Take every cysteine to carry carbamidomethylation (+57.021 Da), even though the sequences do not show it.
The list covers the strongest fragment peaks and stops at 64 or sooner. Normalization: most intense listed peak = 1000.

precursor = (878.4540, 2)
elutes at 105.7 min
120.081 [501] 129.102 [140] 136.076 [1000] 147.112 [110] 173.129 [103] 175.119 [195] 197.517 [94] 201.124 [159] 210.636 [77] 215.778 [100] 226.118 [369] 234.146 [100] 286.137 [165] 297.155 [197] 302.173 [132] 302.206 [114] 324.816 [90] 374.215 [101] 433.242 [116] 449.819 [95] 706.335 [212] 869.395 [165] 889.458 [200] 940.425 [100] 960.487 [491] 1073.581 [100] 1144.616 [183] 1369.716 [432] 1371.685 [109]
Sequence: ADVTPQALACLLEQAR (confidence 0.99)
Modified residues: only the fixed ones | Elemental formula: C74H126N22O25S | Precursor mass error: -2.9 ppm | Intensity explained: 35% | Cleavages seen: 8 of 15 | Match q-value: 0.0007 | Organism: Phaeodactylum tricornutum
Fragment matches:
175.119  y(1)
286.137  b(3)
297.155  int(PQA)
374.215  y(3)
889.458  y(7)
960.487  y(8)
1073.581  y(9)
1144.616  y(10)
1369.716  y(12)

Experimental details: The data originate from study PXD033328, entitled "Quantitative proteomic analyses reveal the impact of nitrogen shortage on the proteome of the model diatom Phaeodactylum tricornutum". The sample was taken from Phaeodactylum tricornutum. Experimental condition: strain: Pt1 CCMP2561; material: cells; time: 7 days. Proteins were cut into peptides with trypsin. For these measurements the instrument was Q Exactive HF and fragmentation was done by HCD.